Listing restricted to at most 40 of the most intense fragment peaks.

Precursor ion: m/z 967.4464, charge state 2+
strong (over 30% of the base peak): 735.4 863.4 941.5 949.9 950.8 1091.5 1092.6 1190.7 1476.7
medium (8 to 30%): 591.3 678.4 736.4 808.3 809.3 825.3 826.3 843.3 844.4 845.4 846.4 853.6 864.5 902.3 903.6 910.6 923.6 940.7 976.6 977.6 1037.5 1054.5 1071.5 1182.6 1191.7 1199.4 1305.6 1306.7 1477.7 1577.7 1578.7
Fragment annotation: y5 591.3, y6 678.4, y7 735.4, y8 863.4, y9 976.6, y10 1091.5, y11 1190.7, y12 1305.6, y14 1476.7, y15 1577.7, y16^2 853.6, y17^2 910.6, b8 843.3, b10 1071.5, b11 1199.4, y8-NH3 846.4, y16-H2O^2 844.4, b8-H2O 825.3, b8-NH3 826.3, b10-NH3 1054.5, b11-NH3 1182.6, y7 isotope 736.4, y8 isotope 864.5, y10 isotope 1092.6, y11 isotope 1191.7, y12 isotope 1306.7, y14 isotope 1477.7, y15 isotope 1578.7
Top hit: NNQTGNDVDIQGSTSQQK
Estimated confidence: 99%
Precursor error: +0.5 ppm
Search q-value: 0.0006
Protein: Glucose-6-phosphate isomerase (pgi, A0A1M5WR47)
Protein positions: 410-427
Protein's organism: Butyrivibrio fibrisolvens
Measured neutral mass: 1932.878 Da
Stretches of unproven order: G5-N6, T14-K18

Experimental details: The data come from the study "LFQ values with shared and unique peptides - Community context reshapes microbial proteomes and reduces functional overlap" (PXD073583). The sample: medium: YCFA medium. enzyme=trypsin. Peptides were fragmented with CID. Fragment tolerance: 0.5 m/z.